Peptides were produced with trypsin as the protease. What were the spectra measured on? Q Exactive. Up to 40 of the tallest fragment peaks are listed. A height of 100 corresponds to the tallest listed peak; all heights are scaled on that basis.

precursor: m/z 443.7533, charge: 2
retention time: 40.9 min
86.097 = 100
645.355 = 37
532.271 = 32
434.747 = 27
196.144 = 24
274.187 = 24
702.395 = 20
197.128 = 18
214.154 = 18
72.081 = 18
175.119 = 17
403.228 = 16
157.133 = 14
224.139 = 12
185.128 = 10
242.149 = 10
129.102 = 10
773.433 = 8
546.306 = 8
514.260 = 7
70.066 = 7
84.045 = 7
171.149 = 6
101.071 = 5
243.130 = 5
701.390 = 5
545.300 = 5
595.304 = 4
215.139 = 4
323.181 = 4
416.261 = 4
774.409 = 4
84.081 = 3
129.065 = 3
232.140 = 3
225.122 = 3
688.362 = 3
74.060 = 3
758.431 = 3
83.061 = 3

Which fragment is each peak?
| m/z | ion |
|---|---|
| 175.119 | y_1 |
| 274.187 | y_2 |
| 403.228 | y_3 |
| 532.271 | y_4 |
| 645.355 | y_5 |
| 323.181 | y_5++ |
| 758.431 | y_6 |
| 242.149 | b_2 |
| 514.260 | y_4-H2O |
| 224.139 | b_2-H2O |
| 225.122 | b_2-NH3 |
| 595.304 | b_5-H2O |
| 101.071 | a_1 |
| 214.154 | a_2 |
| 434.747 | parent-H2O++ |
| 72.081 | V immonium |
| 84.045 | E-H2O immonium |
| 86.097 | L/I immonium |

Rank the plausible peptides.
QLLEEVR [confident]

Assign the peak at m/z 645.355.
Peak at m/z 645.355, assigned y_5: the last 5 residues (LEEVR), charge 1+.

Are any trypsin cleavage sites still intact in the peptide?
No missed cleavages.

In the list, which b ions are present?
b2.